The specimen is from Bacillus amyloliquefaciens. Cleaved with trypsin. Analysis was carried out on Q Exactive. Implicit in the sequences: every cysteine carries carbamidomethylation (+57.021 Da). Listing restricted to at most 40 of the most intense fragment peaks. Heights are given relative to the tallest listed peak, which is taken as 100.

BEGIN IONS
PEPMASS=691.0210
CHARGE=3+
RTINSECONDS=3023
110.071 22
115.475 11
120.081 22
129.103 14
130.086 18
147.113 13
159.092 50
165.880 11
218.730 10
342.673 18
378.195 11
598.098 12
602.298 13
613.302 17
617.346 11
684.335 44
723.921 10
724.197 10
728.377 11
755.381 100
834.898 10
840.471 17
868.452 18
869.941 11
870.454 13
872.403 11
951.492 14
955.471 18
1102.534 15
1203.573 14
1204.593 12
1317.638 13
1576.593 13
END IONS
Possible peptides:
1. RPTGSNAAITFSNHVNAWK: 99%
PTMs: none
Theoretical neutral mass: 2070.0395 Da
Error: +0.8 ppm
Matched intensity: 78%
Cleavages seen: 11 of 18
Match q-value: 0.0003
Assigned peaks: imm(H) 110.071, imm(F) 120.081, y1-H2O 129.103, y1-NH3 130.086, y1 147.113, imm(W) 159.092, b7²⁺ 342.673, b8²⁺ 378.195, b12²⁺ 602.298, b6 613.302, y5 617.346, b7 684.335, b8 755.381, a9 840.471, b9 868.452, b17²⁺ 869.941, b10-H2O 951.492, y8 955.471, y9 1102.534, y10 1203.573, b13 1317.638